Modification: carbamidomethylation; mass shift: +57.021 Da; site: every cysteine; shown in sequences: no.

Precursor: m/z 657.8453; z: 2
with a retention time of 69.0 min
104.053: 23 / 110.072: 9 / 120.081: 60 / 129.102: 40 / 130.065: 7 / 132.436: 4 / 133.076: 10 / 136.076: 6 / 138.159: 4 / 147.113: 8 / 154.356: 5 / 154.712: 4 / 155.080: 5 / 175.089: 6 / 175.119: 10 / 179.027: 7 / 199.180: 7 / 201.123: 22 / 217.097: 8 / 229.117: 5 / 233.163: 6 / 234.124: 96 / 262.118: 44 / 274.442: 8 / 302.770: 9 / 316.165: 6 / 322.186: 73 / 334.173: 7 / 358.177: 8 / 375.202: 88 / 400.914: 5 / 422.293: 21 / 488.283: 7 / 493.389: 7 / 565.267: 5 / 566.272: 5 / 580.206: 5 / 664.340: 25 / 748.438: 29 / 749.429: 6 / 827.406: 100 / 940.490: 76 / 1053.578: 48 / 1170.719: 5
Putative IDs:
1) NFLIYVQDFR, 0.99
Elemental formula: C63H91N15O16; Share of listed intensity explained: 69%; Bonds covered: 7 of 9; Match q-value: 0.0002; Source protein: Rab GDP dissociation inhibitor (Gdi, Q24349); Protein's organism: Drosophila melanogaster; Order taken from the database: N1-F2, Q7-D8
Identified fragments: y6 (827.406) | a2 (234.124) | b3 (375.202) | y7 (940.490) | y2 (322.186) | immonium F (120.081) | y8 (1053.578) | b2 (262.118) | y5 (664.340) | y1 (175.119) | b3-NH3 (358.177) | b4 (488.283) | immonium Y (136.076) | y4 (565.267)

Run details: Sample organism: Drosophila melanogaster. Recorded for this sample: material: flight muscle. The enzyme used for digestion was trypsin. Precursors were fragmented using HCD; instrument: Q Exactive HF.